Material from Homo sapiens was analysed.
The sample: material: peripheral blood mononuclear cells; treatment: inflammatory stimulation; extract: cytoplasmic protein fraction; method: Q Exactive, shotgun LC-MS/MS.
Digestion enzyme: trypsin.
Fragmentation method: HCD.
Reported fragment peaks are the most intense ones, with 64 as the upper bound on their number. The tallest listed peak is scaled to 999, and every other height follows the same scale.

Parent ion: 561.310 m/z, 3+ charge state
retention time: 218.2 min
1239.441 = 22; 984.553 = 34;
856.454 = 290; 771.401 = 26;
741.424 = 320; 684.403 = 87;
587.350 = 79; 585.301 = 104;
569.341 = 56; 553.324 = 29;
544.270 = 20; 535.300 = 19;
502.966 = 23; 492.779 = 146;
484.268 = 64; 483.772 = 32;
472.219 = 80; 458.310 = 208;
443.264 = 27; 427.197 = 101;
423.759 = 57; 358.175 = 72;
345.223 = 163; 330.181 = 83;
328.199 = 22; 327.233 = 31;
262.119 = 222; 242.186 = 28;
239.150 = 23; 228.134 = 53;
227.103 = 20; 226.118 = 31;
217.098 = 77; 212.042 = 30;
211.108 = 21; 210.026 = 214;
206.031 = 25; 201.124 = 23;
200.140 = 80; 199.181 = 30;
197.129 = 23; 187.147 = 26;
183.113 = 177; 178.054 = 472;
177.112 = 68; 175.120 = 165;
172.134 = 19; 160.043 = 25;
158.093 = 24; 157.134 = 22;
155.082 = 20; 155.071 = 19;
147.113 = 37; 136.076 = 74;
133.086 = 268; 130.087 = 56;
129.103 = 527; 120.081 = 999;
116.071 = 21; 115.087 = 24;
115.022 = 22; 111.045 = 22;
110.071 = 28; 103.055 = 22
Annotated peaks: 175.120 y1 | 345.223 y3 | 458.310 y4 | 587.350 y5 | 684.403 y6 | 741.424 y7 | 856.454 y8 | 984.553 y9 | 492.779 y9++ | 211.108 b2 | 358.175 b3 | 472.219 b4 | 585.301 b5 | 158.093 y1-NH3 | 328.199 y3-NH3 | 569.341 y5-H2O | 483.772 y9-H2O++ | 484.268 y9-NH3++ | 183.113 a2 | 330.181 a3 | 155.082 int GP | 200.140 int NL-CO | 227.103 int PE | 228.134 int NL | 242.186 int LK | 262.119 int FN | 120.081 imm F
Leading candidate: (pyro)-QVFNLLKDGPEIGLR
Chance of being right: 90%
Bonds covered: 12 of 14
From protein: Diacylglycerol kinase alpha (DGKA, P23743)
Location: 405-419
Taxon: Homo sapiens